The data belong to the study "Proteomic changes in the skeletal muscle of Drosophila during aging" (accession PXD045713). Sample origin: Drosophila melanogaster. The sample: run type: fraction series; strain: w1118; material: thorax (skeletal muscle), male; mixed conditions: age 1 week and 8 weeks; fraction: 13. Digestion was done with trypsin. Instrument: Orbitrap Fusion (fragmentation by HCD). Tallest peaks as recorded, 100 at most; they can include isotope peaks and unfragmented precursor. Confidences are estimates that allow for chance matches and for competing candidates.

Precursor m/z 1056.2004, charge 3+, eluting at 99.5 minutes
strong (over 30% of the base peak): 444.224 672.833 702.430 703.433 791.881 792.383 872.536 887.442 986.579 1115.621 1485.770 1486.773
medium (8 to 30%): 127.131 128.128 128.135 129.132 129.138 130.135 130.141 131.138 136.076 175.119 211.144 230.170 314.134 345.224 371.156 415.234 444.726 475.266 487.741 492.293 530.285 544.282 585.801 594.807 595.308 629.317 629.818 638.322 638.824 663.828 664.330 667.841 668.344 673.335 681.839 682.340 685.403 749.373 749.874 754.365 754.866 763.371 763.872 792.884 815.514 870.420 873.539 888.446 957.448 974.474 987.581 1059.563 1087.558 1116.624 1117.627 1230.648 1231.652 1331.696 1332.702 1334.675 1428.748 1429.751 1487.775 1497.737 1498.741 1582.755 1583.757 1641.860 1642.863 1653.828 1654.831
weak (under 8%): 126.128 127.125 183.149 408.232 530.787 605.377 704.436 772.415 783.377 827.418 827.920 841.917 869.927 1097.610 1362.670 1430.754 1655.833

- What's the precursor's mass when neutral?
  Multiplying (m/z − 1.00728) by 3 gives a neutral mass of 3165.579 Da.

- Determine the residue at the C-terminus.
  Residue: arginine (R).

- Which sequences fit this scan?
  (+229.16)-QREEDSITSSYGVGPTDENGLPLFGIR, probability 99%

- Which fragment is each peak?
  tag reporter: 126.128
tag reporter: 127.125
tag reporter: 127.131
tag reporter: 128.128
tag reporter: 128.135
tag reporter: 129.132
tag reporter: 129.138
tag reporter: 130.135
tag reporter: 130.141
tag reporter: 131.138
imm(Y): 136.076
y_1+: 175.119
internal LP-CO: 183.149
internal LP: 211.144
intact tag: 230.170
internal PTD: 314.134
y_3+: 345.224
internal GPTD: 371.156
internal PLFG: 415.234
b_5++: 444.224
b_5++ M+1: 444.726
y_4-NH3+: 475.266
b_6++: 487.741
y_4+: 492.293
b_7++: 544.282
b_8-H2O++: 585.801
b_8++: 594.807
b_8++ M+1: 595.308
y_5+: 605.377
b_9-H2O++: 629.317
b_9-H2O++ M+1: 629.818
b_9++: 638.322
b_9++ M+1: 638.824
b_10-H2O++: 672.833
b_10-H2O++ M+1: 673.335
b_10++: 681.839
b_10++ M+1: 682.340
y_6-NH3+: 685.403
y_6+: 702.430
y_6+ M+1: 703.433
y_6+ M+2: 704.436
b_11-H2O++: 754.365
b_11-H2O++ M+1: 754.866
b_11++: 763.371
b_11++ M+1: 763.872
b_4+: 772.415
b_12++: 791.881
b_12++ M+1: 792.383
b_12++ M+2: 792.884
y_7+: 815.514
b_14++: 869.927
b_5-NH3+: 870.420
y_8+: 872.536
y_8+ M+1: 873.539
b_5+: 887.442
b_5+ M+1: 888.446
b_6-NH3+: 957.448
b_6+: 974.474
y_9+: 986.579
y_9+ M+1: 987.581
a_7+: 1059.563
b_7+: 1087.558
y_10-H2O+: 1097.610
y_10+: 1115.621
y_10+ M+1: 1116.624
y_10+ M+2: 1117.627
y_11+: 1230.648
y_11+ M+1: 1231.652
y_12+: 1331.696
y_12+ M+1: 1332.702
a_10+: 1334.675
b_10+: 1362.670
y_13+: 1428.748
y_13+ M+1: 1429.751
y_13+ M+2: 1430.754
y_14+: 1485.770
y_14+ M+1: 1486.773
y_14+ M+2: 1487.775
b_12+: 1582.755
b_12+ M+1: 1583.757
y_16+: 1641.860
y_16+ M+1: 1642.863

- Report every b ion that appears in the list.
  b4, b5, b6, b7, b8, b9, b10, b11, b12 and b14.